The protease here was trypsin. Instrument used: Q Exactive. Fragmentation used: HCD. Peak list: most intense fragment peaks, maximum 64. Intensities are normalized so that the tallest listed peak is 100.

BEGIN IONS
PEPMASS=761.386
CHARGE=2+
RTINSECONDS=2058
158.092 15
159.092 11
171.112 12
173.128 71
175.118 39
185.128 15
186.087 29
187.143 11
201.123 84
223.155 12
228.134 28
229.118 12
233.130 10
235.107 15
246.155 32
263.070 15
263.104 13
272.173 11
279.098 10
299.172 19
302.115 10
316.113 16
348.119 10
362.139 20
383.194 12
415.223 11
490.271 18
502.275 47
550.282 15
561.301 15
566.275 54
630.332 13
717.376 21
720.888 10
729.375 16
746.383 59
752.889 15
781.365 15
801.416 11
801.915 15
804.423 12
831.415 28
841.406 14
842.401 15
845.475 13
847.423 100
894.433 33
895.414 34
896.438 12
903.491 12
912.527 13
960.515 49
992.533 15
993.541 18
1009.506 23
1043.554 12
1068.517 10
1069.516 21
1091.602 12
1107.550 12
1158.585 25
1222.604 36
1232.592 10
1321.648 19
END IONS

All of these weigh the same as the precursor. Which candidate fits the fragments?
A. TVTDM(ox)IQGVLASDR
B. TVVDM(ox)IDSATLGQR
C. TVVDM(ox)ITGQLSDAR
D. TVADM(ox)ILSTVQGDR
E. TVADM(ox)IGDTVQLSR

C fits best. In terms of matched b and y ions, the counts are 5 for A, 7 for B, 10 for C, 4 for D and 3 for E.

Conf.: confident
Matched peaks:
175.118	y1
246.155	y2
561.301	y5
746.383	y7
847.423	y8
960.515	y9
1107.550	y10
1321.648	y12
201.123	b2
415.223	b4
158.092	y1-NH3
1043.554	y10-CH4SO
1158.585	y11-CH4SO
173.128	a2
299.172	int. GQL
362.139	int. VDM(ox)